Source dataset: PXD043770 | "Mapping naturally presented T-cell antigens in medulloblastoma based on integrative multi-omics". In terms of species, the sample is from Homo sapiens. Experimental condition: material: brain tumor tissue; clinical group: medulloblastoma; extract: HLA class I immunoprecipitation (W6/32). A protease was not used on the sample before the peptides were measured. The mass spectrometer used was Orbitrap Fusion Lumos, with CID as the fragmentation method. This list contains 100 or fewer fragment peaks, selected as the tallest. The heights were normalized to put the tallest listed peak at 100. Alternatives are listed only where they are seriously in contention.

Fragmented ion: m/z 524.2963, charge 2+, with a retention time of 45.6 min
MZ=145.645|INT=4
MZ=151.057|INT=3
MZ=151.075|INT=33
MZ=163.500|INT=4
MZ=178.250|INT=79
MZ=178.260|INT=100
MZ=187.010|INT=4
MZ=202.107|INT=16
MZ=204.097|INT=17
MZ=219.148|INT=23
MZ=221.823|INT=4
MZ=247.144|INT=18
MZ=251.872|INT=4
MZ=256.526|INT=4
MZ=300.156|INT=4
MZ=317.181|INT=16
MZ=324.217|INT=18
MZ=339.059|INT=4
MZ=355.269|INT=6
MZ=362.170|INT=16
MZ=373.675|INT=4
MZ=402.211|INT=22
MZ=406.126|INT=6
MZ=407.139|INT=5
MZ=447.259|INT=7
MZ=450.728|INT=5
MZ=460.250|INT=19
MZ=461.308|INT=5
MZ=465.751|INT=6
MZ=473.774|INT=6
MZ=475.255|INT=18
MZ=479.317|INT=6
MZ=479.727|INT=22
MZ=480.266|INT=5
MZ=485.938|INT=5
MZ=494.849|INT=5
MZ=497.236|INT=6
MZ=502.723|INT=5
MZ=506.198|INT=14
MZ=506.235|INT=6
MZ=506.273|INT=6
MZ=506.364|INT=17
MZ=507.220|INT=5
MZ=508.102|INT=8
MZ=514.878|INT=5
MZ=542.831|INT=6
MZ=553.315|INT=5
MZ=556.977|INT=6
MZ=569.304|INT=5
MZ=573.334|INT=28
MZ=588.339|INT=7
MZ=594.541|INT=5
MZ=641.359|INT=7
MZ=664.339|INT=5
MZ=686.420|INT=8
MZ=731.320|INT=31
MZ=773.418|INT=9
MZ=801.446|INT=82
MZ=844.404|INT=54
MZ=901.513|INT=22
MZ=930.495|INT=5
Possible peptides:
1) FVDIINAKQ, probability 0.99
PTMs: none; Elemental formula: C48H78N12O14; Matched intensity: 29%; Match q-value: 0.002; From protein: Triosephosphate isomerase (TPI1, P60174); Protein positions: 241-249; Taxon: Homo sapiens; Measured neutral mass: 1046.578 Da
Peak labels:
* 219.15 = a2
* 247.14 = b2
* 362.17 = b3
* 447.26 = a4
* 460.25 = y4
* 475.26 = b4
* 573.33 = y5
* 588.34 = b5
* 686.42 = y6
* 773.42 = b7
* 801.45 = y7
* 901.51 = b8